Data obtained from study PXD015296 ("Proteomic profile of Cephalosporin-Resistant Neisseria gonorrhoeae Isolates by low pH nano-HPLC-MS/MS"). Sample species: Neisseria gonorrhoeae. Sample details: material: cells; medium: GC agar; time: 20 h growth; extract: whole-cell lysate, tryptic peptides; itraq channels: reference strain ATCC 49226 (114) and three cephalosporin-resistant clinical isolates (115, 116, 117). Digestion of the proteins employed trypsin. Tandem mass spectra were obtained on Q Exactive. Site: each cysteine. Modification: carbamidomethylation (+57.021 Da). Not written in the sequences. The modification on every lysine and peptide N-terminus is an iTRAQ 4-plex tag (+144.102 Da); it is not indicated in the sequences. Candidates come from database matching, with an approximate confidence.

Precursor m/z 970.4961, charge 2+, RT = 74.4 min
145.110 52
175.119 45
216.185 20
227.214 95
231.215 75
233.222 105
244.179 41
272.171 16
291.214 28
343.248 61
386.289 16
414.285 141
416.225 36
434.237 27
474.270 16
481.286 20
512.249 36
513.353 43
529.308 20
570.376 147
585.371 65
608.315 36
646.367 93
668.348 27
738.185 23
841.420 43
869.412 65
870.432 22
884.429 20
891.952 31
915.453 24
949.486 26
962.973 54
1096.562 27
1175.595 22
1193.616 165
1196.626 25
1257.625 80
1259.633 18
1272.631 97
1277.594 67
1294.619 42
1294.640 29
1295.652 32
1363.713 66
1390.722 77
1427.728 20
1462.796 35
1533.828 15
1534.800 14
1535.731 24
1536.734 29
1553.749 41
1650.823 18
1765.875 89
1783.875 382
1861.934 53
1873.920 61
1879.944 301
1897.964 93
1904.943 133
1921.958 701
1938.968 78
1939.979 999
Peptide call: LESMIEGRPDWVVSR with a sodium ion in place of a proton (+21.982 Da); the site is not settled
How sure: 0.40
Also possible: none in contention
Measured neutral mass: 1938.978 Da
Peak assignments:
145.110 52 intact tag
175.119 45 y1
216.185 20 unknown
227.214 95 unknown
231.215 75 unknown
233.222 105 unknown
244.179 41 unknown
272.171 16 unknown
291.214 28 unknown
343.248 61 unknown
386.289 16 unknown
414.285 141 unknown
416.225 36 unknown
434.237 27 unknown
474.270 16 b3
481.286 20 unknown
512.249 36 unknown
513.353 43 unknown
529.308 20 unknown
570.376 147 unknown
585.371 65 unknown
608.315 36 unknown
646.367 93 y5
668.348 27 y11++
738.185 23 unknown
841.420 43 y7-NH3
869.412 65 b6
870.432 22 unknown
884.429 20 unknown
891.952 31 unknown
915.453 24 unknown
949.486 26 unknown
962.973 54 unknown
1096.562 27 unknown
1175.595 22 unknown
1193.616 165 unknown
1196.626 25 unknown
1257.625 80 unknown
1259.633 18 unknown
1272.631 97 unknown
1277.594 67 b10-NH3
1294.619 42 b10
1294.640 29 unknown
1295.652 32 unknown
1363.713 66 unknown
1390.722 77 unknown
1427.728 20 unknown
1462.796 35 unknown
1533.828 15 unknown
1534.800 14 unknown
1535.731 24 y13-H2O
1536.734 29 y13-NH3
1553.749 41 y13
1650.823 18 unknown
1765.875 89 b14
1783.875 382 unknown
1861.934 53 unknown
1873.920 61 unknown
1879.944 301 unknown
1897.964 93 unknown
1904.943 133 unknown
1921.958 701 unknown
1938.968 78 unknown
1939.979 999 parent